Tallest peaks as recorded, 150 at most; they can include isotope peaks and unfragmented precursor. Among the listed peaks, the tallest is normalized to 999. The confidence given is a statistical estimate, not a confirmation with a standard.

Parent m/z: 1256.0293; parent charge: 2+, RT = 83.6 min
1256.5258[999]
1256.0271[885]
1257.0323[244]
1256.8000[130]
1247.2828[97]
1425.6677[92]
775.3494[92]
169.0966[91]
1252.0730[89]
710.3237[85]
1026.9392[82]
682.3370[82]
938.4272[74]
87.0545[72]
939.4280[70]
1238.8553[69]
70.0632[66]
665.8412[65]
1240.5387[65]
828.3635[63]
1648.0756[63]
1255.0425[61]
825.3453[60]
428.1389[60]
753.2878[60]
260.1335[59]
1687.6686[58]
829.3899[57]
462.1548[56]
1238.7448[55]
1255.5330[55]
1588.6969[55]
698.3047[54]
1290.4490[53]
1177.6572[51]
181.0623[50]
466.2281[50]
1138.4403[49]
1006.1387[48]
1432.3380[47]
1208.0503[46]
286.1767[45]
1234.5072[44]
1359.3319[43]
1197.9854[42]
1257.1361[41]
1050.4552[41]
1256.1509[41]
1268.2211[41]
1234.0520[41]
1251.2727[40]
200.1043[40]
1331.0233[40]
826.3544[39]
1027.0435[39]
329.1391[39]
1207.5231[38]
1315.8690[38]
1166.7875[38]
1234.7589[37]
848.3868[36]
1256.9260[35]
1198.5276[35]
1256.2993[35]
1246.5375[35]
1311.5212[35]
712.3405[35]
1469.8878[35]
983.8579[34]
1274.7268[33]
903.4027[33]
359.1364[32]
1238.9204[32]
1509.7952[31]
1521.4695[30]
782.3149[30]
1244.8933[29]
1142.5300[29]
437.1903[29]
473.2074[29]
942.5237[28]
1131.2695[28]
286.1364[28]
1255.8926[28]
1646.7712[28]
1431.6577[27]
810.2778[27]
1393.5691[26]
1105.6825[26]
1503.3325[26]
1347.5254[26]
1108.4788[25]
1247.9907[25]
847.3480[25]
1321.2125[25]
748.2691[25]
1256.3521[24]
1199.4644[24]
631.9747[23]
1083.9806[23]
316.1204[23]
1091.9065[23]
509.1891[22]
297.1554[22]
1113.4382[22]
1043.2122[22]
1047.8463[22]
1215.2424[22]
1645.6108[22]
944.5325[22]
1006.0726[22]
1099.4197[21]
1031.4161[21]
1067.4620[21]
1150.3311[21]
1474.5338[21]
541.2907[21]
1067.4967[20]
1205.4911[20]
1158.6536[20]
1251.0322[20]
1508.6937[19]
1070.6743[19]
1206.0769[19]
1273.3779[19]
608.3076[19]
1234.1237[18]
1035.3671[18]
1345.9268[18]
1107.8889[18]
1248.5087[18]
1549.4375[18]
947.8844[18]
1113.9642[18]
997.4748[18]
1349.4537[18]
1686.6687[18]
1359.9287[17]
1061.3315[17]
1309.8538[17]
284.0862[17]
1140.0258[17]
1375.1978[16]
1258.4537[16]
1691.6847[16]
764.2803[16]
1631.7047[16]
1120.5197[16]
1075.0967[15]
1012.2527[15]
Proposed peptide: TWGDLHDIEMMDEGGTTGEQPAV, carrying a sodium ion in place of a proton (+21.982 Da) at an undetermined site
Confidence in the match: 0.40
Measured neutral mass: 2510.044 Da
Labelled peaks: 286.1767 -> y3, 1686.6687 -> y16, 1205.4911 -> y22²⁺, 710.3237 -> b6, 825.3453 -> b7, 938.4272 -> b8, 1067.4620 -> b9, 1198.5276 -> b10, 1687.6686 -> b15, 1113.4382 -> b20²⁺, 1050.4552 -> y11-NH3, 1311.5212 -> b11-H2O, 260.1335 -> a2, 1256.0271 -> parent²⁺, 70.0632 -> imm P, 826.3544 -> b7 M+1, 939.4280 -> b8 M+1

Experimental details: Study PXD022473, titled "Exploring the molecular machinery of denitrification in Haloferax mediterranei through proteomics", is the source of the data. Taxonomy: Haloferax mediterranei ATCC 33500. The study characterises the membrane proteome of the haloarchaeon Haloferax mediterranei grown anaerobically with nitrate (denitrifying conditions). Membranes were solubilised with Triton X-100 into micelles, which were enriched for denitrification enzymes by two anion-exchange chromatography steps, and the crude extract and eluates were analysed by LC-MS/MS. The protease used was trypsin. Fragment ions were generated by CID.